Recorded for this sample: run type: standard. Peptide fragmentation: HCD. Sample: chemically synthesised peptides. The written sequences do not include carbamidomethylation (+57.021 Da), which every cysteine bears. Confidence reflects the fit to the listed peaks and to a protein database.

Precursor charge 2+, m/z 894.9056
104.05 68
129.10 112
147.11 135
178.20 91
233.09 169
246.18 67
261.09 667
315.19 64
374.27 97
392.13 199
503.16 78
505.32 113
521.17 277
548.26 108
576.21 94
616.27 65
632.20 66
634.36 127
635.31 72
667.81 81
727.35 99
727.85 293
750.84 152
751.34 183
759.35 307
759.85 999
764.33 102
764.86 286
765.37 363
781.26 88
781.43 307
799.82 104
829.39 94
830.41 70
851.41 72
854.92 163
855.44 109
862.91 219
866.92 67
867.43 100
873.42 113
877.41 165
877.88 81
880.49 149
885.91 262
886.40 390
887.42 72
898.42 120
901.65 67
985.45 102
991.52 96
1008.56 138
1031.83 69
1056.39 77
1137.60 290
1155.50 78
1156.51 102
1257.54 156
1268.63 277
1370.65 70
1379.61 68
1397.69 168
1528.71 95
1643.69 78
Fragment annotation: 147.11 = y1 +K, 246.18 = y2 +V, 374.27 = y3 +K, 505.32 = y4 +M, 634.36 = y5 +E, 781.43 = y6 +F, 880.49 = y7 +V, 1008.56 = y8 +Q, 1137.60 = y9 +E, 1268.63 = y10 +M, 1397.69 = y11 +E, 1528.71 = y12 +M, 764.86 = y12²⁺, 829.39 = y13²⁺ +E, 261.09 = b2 +ME, 392.13 = b3 +M, 521.17 = b4 +E, 781.26 = b6 +ME, 129.10 = y1-H2O, 991.52 = y8-NH3, 503.16 = b4-H2O, 233.09 = a2, 885.91 = precursor-H2O²⁺, 886.40 = precursor-NH3²⁺, 104.05 = immonium M, 765.37 = y12²⁺+i
Call: MEMEMEQVFEMKVK - 0.99
Formula: C76H125N17O24S4; Theoretical neutral mass: 1787.7966 Da; Precursor error: +0.0 ppm; Bond coverage: 13 of 13